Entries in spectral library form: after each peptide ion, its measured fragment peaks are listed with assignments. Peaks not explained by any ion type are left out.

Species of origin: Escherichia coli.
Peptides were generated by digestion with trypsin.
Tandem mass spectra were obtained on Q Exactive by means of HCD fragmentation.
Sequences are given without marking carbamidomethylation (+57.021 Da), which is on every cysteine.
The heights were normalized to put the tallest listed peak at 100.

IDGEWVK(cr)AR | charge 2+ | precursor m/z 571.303
102.055 24 imm. E
158.092 9 y1-17
159.092 26 imm. W
175.119 57 y1
201.124 42 a2
229.117 44 b2
246.157 18 y2
286.138 22 b3
302.097 14 internal-DGE
355.702 8 y5-17(2+)
425.252 12 y3-17
442.278 48 y3
541.346 61 y4
727.426 100 y5
913.489 87 y7
1028.517 74 y8
Reliability: 90%

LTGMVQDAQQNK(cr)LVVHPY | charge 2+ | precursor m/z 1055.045
101.071 12 imm. Q
104.053 25 imm. M
110.072 51 imm. H
136.076 22 imm. Y
185.165 16 internal-LV-28
187.145 11 a2
189.069 23 internal-GM
197.129 11 b2-18
213.160 16 internal-LV
215.139 23 b2
228.134 26 internal-VQ
235.119 26 internal-HP
237.136 27 internal-VH
244.092 16 internal-QD
254.150 71 b3-18
272.160 64 b3
279.134 100 y2
288.137 19 internal-GMV
290.117 52 internal-TGM
315.131 12 internal-QDA
336.203 40 internal-VVH
343.161 13 internal-VQD
375.206 36 a4
389.186 43 internal-TGMV
398.182 49 y3-18
403.202 35 b4
416.193 79 y3
449.287 17 internal-LVVH
474.274 24 a5
484.263 10 b5-18
502.271 21 b5
515.263 24 y4
614.332 51 y5
630.333 13 b6
727.422 28 y6
923.532 23 y7
1037.582 29 y8
1148.616 16 y9-17
1165.635 23 y9
1293.694 19 y10
1364.727 27 y11
1479.765 33 y12
1590.796 19 y13-17
1607.824 29 y13
Reliability: 90%

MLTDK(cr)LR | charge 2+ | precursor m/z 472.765
104.053 46 imm. M
158.092 2 y1-17
175.119 17 y1
217.137 92 a2
245.132 12 b2
271.177 2 y2-17
288.203 7 y2
312.154 2 internal-DK(cr)
413.204 9 internal-TDK(cr)
463.761 2 precursor-18(2+)
467.297 2 y3-17
484.325 30 y3
599.353 22 y4
682.387 3 y5-18
700.399 100 y5
795.470 9 y6-18
796.460 2 y6-17
813.486 32 y6
Reliability: 90%